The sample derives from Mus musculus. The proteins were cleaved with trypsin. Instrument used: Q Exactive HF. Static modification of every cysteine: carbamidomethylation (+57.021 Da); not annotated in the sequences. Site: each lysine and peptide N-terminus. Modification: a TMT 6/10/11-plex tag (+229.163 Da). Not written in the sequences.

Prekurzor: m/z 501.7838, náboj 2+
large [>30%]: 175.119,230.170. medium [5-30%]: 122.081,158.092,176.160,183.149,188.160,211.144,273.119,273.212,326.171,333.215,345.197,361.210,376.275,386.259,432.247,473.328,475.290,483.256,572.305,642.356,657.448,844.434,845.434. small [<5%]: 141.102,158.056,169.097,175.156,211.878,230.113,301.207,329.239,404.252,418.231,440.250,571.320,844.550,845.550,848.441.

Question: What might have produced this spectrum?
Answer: MAAPIDR - 0.95

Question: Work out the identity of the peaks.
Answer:
  175.119 y1
  571.320 y5
  642.356 y6
  361.210 b1
  432.247 b2
  158.092 y1-NH3
  273.119 y2-NH3
  483.256 y4-NH3
  333.215 a1
  404.252 a2
  475.290 a3
  326.171 internal PID
  230.170 tag ion

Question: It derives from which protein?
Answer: Heterogeneous nuclear ribonucleoprotein M (Hnrnpm, Q9D0E1), residues 496 to 502.

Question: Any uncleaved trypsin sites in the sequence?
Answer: None were missed.

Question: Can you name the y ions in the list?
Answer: y1, y5 and y6.